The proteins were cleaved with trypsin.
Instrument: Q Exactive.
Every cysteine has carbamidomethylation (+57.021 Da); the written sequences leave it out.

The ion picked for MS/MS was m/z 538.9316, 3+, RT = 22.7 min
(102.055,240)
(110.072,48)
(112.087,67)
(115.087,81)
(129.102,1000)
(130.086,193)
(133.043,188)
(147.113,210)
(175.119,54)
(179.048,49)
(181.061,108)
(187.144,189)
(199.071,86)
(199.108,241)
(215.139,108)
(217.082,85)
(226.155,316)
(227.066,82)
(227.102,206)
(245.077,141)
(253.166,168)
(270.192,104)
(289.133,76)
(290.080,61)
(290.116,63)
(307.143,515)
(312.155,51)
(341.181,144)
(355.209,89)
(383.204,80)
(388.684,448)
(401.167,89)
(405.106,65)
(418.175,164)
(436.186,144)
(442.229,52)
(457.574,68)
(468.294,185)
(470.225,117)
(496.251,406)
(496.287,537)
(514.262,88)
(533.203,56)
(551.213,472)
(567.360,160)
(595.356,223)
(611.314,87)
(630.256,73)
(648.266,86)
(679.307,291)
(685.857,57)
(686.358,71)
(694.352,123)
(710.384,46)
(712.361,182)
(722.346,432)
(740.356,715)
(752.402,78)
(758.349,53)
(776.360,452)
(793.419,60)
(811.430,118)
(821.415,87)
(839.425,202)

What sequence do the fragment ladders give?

The precursor at m/z 538.9316, charge 3+, has a neutral mass of 1613.773 Da.

y ladder from the C-terminus, baseline water + proton = 19.018:
y1 147.113: +128.095 = K
y2 307.143: +160.030 = C(+57.02)
y3 436.186: +129.043 = E
y4 551.213: +115.027 = D
y5 679.307: +128.094 = K
y6 776.360: +97.053 = P
How far from the last y ion to MH+? 838.42 = a gap (residues unknown)

b series (read from the N-terminus; start 1.007, a proton):
b2 245.077: +244.070 = a mass that would fit D + E, or M(+15.99) + P
b4 514.262: +269.185 = a mass that would fit L/I + R
b5 611.314: +97.052 = P
b6 740.356: +129.042 = E
b7 839.425: +99.069 = V

So far the sequence reads [244.070][269.185]PEVPKDECK, with masses in place of the unread parts.

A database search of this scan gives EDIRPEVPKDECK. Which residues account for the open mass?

ED weighs 244.070, for the gap of 244.070.
IR weighs 269.185, for the gap of 269.185.
The whole peptide comes to 1613.772 Da, against 1613.773 measured.

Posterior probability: 99%
Assigned peaks:
102.055 a1+
112.087 immonium R-NH3
129.102 y1-H2O+
130.086 y1-NH3+
133.043 immonium C(cam)
147.113 y1+
199.108 int PE-CO
217.082 a2+
226.155 int PK
227.066 b2-H2O+
227.102 int PE
245.077 b2+
270.192 int IR
289.133 y2-H2O+
290.080 int EC
290.116 y2-NH3+
307.143 y2+
341.181 int PKD
383.204 int RPE
388.684 y6++
405.106 int DEC
418.175 y3-H2O+
436.186 y3+
457.574 y11+++
470.225 int PKDE
496.251 b4-H2O+
496.287 int IRPE
514.262 b4+
533.203 y4-H2O+
551.213 y4+
611.314 b5+
630.256 int PKDEC
679.307 y5+
685.857 y11++
686.358 y11++ 13C
712.361 a6+
722.346 b6-H2O+
740.356 b6+
758.349 y6-H2O+
776.360 y6+
811.430 a7+
821.415 b7-H2O+
839.425 b7+